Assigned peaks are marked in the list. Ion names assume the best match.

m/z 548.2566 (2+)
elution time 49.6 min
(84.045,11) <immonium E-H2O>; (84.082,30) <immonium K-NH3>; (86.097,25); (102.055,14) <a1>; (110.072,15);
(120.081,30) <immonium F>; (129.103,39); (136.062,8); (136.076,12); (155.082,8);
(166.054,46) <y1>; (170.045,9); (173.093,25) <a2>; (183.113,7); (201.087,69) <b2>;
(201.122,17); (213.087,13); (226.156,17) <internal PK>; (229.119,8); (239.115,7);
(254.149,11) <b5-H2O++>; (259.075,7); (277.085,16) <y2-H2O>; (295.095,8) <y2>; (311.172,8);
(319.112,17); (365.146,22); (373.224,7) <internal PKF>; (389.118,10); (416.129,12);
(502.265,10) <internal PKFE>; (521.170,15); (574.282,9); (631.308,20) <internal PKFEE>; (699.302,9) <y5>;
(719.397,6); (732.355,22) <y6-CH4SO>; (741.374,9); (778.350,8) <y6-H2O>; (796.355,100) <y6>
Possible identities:
  EAVPKFEEM[Oxidation], probability 99%
Modifications: oxidation on M9
Elemental formula: C48H74N10O17S
Calculated monoisotopic mass: 1094.4954 Da
Error: +3.0 ppm
Species: Homo sapiens
Observed mass: 1094.499 Da

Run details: Organism(s): Homo sapiens. Experimental condition: extract: MHC class I immunoprecipitated peptides. Peptides analyzed as is, no protease digest. Acquisition instrument: orbitrap.